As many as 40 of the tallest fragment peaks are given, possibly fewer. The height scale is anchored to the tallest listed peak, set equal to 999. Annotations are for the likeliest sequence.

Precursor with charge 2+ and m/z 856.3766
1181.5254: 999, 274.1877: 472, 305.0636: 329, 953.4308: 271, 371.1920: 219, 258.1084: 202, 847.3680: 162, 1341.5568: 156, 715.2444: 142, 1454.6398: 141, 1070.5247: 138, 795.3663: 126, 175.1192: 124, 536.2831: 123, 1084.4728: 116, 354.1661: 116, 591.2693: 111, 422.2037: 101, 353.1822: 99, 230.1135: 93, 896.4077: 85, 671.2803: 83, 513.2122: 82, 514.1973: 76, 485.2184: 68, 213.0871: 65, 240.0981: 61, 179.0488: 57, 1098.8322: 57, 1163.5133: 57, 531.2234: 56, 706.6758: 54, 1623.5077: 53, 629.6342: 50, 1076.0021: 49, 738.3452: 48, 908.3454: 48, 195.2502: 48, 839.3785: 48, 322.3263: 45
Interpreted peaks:
mz,ion
175.12,y1
230.11,a2
240.10,b2-H2O
258.11,b2
274.19,y2
353.18,b3-H2O
354.17,b3-NH3
371.19,b3
513.21,b4-H2O
514.20,b4-NH3
531.22,b4
536.28,y4
591.27,y11^2+
671.28,y12^2+
738.35,y6
795.37,y7
847.37,parent-H2O^2+
896.41,y8
953.43,y9
1084.47,y10
1163.51,y11-H2O
1181.53,y11
1341.56,y12
1454.64,y13
Sequence: QELC[Carbamidomethyl]PMGTGSDFDVR
Confidence in the match: 99%
Mods: carbamidomethylation on C4 | Molecular formula: C70H110N20O26S2 | Calculated mass: 1710.7342 Da | Precursor mass error: +2.6 ppm | Explained intensity: 75% | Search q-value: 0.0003 | Protein match: SLIT and NTRK-like protein 4 (Slitrk4, Q810B8) | Protein positions: 259-273 | Protein's organism: Mus musculus | Precursor neutral mass: 1710.739 Da | Residues whose order the peaks leave open: Q1-E2, S10-D11, F12-D13

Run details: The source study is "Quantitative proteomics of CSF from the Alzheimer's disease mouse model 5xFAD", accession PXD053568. Organism(s): Mus musculus. Sample conditions: material: cerebrospinal fluid. Digestion was done with trypsin. Data were collected with HCD fragmentation on Q Exactive HF.